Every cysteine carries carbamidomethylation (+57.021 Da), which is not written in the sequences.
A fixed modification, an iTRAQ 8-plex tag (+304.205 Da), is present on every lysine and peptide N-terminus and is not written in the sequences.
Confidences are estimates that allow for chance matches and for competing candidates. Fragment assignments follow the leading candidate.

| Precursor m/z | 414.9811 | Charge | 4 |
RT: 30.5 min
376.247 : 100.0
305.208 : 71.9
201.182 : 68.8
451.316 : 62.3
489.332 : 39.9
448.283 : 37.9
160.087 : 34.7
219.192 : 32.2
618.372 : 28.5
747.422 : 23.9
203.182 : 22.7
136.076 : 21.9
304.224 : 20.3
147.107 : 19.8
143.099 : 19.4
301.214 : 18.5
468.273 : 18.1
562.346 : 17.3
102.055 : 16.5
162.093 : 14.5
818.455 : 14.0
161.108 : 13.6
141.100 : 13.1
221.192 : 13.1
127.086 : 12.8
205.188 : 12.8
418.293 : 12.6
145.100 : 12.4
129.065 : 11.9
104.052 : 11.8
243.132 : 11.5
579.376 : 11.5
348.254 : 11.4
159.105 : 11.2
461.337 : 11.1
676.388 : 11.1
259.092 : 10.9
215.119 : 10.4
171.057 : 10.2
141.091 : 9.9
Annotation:
451.316 y1+ +K
579.376 y2+ +Q
376.247 b1+ +A
489.332 b2+ +L
618.372 b3+ +E
747.422 b4+ +E
818.455 b5+ +A
562.346 y2-NH3+
348.254 a1+
461.337 a2+
102.055 immonium E
104.052 immonium M
Sequences that fit:
- ALEEAMEQK, 0.99
Mods: only the fixed ones | Elemental formula: C57[13C]14H121N17[15N]2O23S | Share of listed intensity explained: 38% | Protein match: Myosin-9 (Myh9, Q8VDD5) | Order not fixed by the main ion series: M6-E7

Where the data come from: The sample under study is from Mus musculus. Recorded for this sample: material: cultured fibroblast cells; time: 24 h treatment; medium: DMEM with 10% fetal bovine serum; mixed in run: normal NIH-3T3 and Ras-transformed NIH-3T3 cells treated with vehicle (DMSO), geldanamycin, PU-H71 or pochoxime A. Digestion of the proteins employed trypsin. MS used: TripleTOF 5600.